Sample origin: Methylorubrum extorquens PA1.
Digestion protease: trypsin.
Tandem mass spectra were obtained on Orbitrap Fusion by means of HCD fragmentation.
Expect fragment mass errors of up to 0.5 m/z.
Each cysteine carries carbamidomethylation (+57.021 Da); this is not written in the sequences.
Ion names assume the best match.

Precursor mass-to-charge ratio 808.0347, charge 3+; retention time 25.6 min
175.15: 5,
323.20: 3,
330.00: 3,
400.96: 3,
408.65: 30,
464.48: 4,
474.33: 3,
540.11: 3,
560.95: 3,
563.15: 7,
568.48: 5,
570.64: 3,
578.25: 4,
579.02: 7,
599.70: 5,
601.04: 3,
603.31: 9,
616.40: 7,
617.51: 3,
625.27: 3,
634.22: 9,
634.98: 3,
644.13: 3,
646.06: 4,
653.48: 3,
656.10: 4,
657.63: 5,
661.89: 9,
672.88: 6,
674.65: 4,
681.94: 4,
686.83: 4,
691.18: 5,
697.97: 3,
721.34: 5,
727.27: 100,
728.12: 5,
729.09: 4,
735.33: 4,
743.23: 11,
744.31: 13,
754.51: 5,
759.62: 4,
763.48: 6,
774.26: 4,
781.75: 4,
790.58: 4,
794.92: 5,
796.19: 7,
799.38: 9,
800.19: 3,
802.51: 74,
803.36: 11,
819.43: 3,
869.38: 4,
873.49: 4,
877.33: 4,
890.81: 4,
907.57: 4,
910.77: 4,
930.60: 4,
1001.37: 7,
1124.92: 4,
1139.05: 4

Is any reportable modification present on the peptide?
None to report.

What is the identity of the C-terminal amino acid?
Arginine, R.

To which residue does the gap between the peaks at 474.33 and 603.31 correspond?
The difference is 128.98, which corresponds to glutamate (E), residue mass 129.04.

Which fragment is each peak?
ion	m/z
y1	175.15
y4	474.33
y5	603.31
y7++	408.65
y13++	735.33
y16++	930.60
y18+++	727.27
b4	563.15
b5	691.18
y7-NH3	799.38
b19-H2O+++ or b19-NH3+++	744.31
y7-NH3 iso1	800.19

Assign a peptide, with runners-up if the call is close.
QDYRQDFGQQPQDGRENQGR (confident, 99%)

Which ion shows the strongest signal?
The peak at m/z 727.27 belongs to y18+++, i.e. the last 18 residues (YRQDFGQQPQDGRENQGR), charge 3+.

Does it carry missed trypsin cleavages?
2 left uncut: after R4 and R15.

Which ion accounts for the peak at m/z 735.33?
mz=735.33; ion=y13++; description=the last 13 residues (GQQPQDGRENQGR), charge 2+